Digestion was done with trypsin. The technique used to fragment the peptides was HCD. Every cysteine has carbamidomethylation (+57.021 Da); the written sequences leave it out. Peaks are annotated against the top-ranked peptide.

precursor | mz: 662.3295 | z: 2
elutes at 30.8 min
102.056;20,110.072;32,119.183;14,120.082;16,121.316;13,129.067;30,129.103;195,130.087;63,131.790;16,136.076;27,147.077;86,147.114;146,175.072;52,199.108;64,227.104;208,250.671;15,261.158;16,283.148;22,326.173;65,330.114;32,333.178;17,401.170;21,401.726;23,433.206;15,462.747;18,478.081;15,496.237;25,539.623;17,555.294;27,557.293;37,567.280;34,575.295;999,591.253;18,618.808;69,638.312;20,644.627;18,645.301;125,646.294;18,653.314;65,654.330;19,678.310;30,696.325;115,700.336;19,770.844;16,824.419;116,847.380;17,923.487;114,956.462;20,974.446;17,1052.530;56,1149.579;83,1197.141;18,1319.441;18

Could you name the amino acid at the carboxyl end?
Lysine [K].

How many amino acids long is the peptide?
12 residues.

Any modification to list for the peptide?
No modifications to list.

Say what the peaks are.
y1 147.114, y3 333.178, y4 496.237, y5 567.280, y6 696.325, y7 824.419, y8 923.487, y9 1052.530, y10 1149.579, y10++ 575.295, y11++ 618.808, b2 175.072, b4 401.170, y1-H2O 129.103, y1-NH3 130.087, y6-H2O 678.310, b9-NH3 974.446, a2 147.077, internal-PE-CO 199.108, internal-PE 227.104, internal-PEV 326.173, E immonium 102.056, Y immonium 136.076

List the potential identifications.
SSPEVKEAYGEK 0.99

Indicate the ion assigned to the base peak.
The signal at m/z 575.295 corresponds to y10++, namely the last 10 residues (PEVKEAYGEK), charge 2+.